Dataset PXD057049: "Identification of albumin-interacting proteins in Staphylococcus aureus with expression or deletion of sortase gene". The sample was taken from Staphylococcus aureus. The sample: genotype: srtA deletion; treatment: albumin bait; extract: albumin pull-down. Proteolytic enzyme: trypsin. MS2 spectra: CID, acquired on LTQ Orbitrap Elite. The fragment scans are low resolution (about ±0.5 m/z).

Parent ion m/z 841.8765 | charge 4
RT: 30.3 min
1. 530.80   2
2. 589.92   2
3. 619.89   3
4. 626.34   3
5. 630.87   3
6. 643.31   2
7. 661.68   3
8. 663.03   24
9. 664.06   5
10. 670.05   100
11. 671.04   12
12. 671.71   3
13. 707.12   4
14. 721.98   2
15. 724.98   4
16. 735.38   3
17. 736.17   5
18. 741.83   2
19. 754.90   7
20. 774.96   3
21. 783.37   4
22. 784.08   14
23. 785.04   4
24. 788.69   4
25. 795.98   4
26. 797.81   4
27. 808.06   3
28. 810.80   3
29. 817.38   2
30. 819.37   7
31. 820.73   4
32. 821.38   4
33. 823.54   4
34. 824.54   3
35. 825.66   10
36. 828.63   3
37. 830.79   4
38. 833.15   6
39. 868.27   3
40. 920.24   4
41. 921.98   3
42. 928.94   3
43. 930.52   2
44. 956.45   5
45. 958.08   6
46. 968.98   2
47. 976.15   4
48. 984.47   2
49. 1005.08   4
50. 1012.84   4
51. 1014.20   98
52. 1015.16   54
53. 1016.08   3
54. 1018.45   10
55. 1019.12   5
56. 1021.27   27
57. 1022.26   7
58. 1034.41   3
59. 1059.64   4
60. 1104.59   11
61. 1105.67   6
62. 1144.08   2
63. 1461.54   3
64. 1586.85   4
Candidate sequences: no confident match